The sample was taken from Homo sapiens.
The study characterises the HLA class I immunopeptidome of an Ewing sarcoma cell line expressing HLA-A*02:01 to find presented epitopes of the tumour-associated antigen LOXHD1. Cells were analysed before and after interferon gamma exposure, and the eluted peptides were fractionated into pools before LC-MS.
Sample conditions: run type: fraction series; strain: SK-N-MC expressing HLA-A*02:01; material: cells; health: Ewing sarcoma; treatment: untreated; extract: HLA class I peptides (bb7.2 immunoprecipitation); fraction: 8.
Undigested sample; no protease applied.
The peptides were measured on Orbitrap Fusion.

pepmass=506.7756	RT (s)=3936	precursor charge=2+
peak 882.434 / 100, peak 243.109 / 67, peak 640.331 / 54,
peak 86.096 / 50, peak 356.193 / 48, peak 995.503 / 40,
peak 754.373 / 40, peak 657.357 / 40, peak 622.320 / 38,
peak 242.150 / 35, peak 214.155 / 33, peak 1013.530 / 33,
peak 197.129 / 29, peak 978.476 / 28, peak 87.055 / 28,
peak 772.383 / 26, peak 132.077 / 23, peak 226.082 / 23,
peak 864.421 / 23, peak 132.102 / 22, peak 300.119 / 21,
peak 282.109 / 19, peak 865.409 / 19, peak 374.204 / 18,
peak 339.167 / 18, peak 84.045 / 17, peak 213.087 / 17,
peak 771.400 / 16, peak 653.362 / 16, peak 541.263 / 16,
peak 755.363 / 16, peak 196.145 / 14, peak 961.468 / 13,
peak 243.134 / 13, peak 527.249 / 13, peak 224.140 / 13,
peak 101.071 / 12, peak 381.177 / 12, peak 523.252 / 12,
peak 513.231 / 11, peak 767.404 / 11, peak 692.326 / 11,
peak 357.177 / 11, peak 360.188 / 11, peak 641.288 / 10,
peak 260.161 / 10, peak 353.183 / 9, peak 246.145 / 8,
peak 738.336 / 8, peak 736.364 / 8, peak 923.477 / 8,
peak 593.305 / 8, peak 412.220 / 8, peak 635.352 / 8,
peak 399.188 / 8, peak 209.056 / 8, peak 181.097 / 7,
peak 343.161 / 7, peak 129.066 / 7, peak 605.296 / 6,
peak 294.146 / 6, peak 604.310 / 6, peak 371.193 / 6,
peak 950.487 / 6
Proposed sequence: NQIPTVNNL (prob. 99%)
Molecular formula: C43H73N13O15; Calculated mass: 1011.5349 Da; Precursor error: +1.7 ppm; Share of listed intensity explained: 37%; Bond coverage: 5 of 8; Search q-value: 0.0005; From protein: DNA mismatch repair protein Msh2 (MSH2, P43246); Residues: 792-800; Organism: Homo sapiens; Precursor neutral mass: 1011.537 Da; Order not shown by the fragments: N1-Q2, P4-V6
Annotation: 84.045 (imm Q-NH3); 86.096 (imm L/I); 87.055 (a1); 101.071 (imm Q); 132.102 (y1); 226.082 (b2-NH3); 243.109 (b2); 246.145 (y2); 339.167 (b3-NH3); 343.161 (y3-NH3); 356.193 (b3); 360.188 (y3); 412.220 (internal-PTVN); 635.352 (b6-H2O); 640.331 (y6-NH3); 653.362 (b6); 657.357 (y6); 767.404 (b7); 864.421 (b8-NH3)